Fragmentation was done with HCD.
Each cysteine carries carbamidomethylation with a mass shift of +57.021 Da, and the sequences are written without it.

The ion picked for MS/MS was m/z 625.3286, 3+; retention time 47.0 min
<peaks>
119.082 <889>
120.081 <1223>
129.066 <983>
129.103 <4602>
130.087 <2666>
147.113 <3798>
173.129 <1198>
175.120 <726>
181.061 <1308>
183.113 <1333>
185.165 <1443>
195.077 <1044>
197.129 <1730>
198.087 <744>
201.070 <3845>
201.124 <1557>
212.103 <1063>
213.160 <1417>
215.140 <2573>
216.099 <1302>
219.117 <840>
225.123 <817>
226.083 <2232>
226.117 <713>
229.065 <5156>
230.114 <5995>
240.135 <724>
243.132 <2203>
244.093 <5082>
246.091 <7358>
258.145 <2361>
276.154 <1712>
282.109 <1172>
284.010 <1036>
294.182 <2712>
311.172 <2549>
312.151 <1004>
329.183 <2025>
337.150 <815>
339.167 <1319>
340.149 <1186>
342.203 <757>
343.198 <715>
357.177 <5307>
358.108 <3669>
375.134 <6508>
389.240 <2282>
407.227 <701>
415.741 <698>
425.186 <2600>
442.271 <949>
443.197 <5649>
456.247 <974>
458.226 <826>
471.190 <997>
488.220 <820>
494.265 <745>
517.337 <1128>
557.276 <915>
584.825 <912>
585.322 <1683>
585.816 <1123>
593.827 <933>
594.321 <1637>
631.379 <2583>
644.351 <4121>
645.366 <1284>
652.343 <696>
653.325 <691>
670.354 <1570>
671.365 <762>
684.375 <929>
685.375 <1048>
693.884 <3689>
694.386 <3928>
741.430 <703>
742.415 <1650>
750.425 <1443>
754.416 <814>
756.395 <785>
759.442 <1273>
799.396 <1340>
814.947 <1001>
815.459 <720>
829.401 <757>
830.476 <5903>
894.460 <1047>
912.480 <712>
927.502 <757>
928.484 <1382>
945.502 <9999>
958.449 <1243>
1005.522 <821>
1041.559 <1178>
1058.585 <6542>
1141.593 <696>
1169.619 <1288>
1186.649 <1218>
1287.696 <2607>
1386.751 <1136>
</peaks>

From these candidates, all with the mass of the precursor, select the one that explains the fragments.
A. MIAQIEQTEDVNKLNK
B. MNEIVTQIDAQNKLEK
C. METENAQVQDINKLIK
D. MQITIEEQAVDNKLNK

Selected: B, MNEIVTQIDAQNKLEK. Tally of matched b and y ions: 3 for A, 21 for B, 1 for C and 3 for D.

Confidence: confident, 99%
Fragment ions: 129.103 [y1-H2O+] | 130.087 [y1-NH3+] | 147.113 [y1+] | 173.129 [int(VT-CO)] | 183.113 [int(VT-H2O)] | 185.165 [int(IV-CO)] | 201.124 [int(VT)] | 212.103 [int(TQ-H2O)] | 213.160 [int(IV)] | 216.099 [int(NE-CO)] | 226.083 [int(NE-H2O)] | 229.065 [b2-NH3+] | 230.114 [int(TQ)] | 244.093 [int(NE)] | 246.091 [b2+] | 258.145 [y2-H2O+] | 276.154 [y2+] | 311.172 [int(VTQ-H2O)] | 329.183 [int(VTQ)] | 339.167 [int(NEI-H2O)] | 342.203 [int(EIV)] | 343.198 [int(TQI)] | 357.177 [int(NEI)] | 358.108 [b3-NH3+] | 375.134 [b3+] | 389.240 [y3+] | 407.227 [y7-NH3++] | 415.741 [y7++] | 456.247 [int(NEIV)] | 458.226 [int(TQID)] | 471.190 [b4-NH3+] | 488.220 [b4+] | 517.337 [y4+] | 584.825 [y10-H2O++] | 593.827 [y10++] | 631.379 [y5+] | 644.351 [y11++] | 685.375 [y12-NH3++] | 693.884 [y12++] | 694.386 [y12++ iso1] | 741.430 [y6-H2O+] | 742.415 [y6-NH3+] | 750.425 [y13++] | 759.442 [y6+] | 814.947 [y14++] | 830.476 [y7+] | 927.502 [y8-H2O+] | 928.484 [y8-NH3+] | 945.502 [y8+] | 1041.559 [y9-NH3+] | 1058.585 [y9+] | 1169.619 [y10-NH3+] | 1186.649 [y10+] | 1287.696 [y11+] | 1386.751 [y12+]